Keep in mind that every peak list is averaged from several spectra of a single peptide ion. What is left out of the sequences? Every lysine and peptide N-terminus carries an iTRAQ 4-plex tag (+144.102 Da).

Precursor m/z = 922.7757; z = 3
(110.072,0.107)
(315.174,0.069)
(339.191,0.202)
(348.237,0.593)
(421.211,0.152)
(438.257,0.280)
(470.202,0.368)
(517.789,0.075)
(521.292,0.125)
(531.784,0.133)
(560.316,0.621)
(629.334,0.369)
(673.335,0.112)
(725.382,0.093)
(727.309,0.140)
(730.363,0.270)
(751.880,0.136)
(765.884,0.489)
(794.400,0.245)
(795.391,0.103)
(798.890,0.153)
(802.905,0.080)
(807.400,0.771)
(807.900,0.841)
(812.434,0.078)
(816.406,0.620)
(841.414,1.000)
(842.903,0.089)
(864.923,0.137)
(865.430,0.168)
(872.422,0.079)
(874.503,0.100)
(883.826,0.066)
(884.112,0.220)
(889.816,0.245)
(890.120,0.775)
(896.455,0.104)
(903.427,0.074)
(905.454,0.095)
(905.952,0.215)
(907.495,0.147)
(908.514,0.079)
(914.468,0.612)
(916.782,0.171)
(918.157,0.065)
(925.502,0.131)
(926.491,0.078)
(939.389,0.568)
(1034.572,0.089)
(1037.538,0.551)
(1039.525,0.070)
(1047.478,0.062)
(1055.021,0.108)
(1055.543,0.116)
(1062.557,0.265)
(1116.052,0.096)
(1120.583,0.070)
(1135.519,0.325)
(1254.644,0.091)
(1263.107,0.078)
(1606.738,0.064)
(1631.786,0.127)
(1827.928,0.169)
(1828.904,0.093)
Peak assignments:
348.237  y2
560.316  y4
727.309  y5
939.389  y7
470.202  y7^2
1135.519  y9
339.191  b2
438.257  b3
725.382  b5
925.502  b7
1062.557  b8
531.784  b8^2
673.335  b11^2
730.363  b12^2
765.884  b13^2
1631.786  b14
816.406  b14^2
864.923  b15^2
1827.928  b16
914.468  b16^2
629.334  y5-98
315.174  y5-98^2
841.414  y7-98
421.211  y7-98^2
1037.538  y9-98
872.422  y16-98^2
1116.052  y20-98^2
521.292  b4-18
794.400  b6-18
907.495  b7-18
807.400  b14-18^2
807.900  b14-17^2
905.454  b16-18^2
905.952  b16-17^2
1055.021  b19-98^2
1034.572  a8
890.120  parent-98^3
916.782  parent-18^3
110.072  imm. H
795.391  b6-18 isotope
865.430  b15^2 isotope
908.514  b7-18 isotope
926.491  b7 isotope
1828.904  b16 isotope
Potential peptides:
1. GHVTWSLHGPENATPVPDS(+79.97)PDGK | almost certain, 99%
PTMs: phosphorylation on S19 | Calculated mass: 2765.3054 Da | Cleavages seen: 14 of 22 | Protein's organism: Mus musculus

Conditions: Taxon: Mus musculus. Ions fragmented via HCD.